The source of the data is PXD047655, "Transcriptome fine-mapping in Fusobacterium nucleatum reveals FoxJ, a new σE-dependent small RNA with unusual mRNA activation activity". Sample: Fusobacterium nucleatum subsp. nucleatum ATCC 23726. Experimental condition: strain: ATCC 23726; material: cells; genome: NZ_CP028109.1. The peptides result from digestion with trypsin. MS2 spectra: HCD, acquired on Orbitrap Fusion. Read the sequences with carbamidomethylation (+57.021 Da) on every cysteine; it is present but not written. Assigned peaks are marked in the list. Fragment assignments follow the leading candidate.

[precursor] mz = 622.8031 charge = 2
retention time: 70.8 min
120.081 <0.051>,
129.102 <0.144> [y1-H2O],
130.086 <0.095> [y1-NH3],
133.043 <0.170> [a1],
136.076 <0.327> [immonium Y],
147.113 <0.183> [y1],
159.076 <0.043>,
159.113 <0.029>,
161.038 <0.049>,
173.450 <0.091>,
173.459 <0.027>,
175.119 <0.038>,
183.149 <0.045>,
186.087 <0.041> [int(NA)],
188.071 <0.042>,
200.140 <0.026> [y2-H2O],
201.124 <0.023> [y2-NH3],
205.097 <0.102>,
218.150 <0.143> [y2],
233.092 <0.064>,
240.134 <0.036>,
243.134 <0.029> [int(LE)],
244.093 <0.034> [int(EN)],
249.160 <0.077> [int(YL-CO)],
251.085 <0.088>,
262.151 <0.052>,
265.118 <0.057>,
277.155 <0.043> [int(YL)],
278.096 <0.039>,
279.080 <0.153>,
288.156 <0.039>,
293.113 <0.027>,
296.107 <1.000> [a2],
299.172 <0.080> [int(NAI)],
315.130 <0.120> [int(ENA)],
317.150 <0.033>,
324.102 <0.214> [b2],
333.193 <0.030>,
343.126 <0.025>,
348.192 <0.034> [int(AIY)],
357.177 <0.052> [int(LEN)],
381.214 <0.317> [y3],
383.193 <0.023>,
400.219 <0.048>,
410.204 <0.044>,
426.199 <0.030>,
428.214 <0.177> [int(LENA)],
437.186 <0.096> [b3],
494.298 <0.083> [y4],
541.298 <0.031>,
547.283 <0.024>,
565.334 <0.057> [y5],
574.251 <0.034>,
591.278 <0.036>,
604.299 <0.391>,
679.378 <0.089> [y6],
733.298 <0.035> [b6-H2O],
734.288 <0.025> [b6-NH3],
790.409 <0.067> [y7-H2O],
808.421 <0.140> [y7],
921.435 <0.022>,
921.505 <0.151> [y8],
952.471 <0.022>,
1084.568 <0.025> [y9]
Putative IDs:
- CYLENAIYAK, probability 99%
Modifications: only the fixed ones; Precursor error: +0.8 ppm; Intensity explained: 69%; Backbone bonds with an ion: 9 of 9; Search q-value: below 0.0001; Source protein: Histidine--tRNA ligase (hisS, Q8RGJ5); Position in protein: 90-99; Species: Fusobacterium nucleatum; Measured neutral mass: 1243.592 Da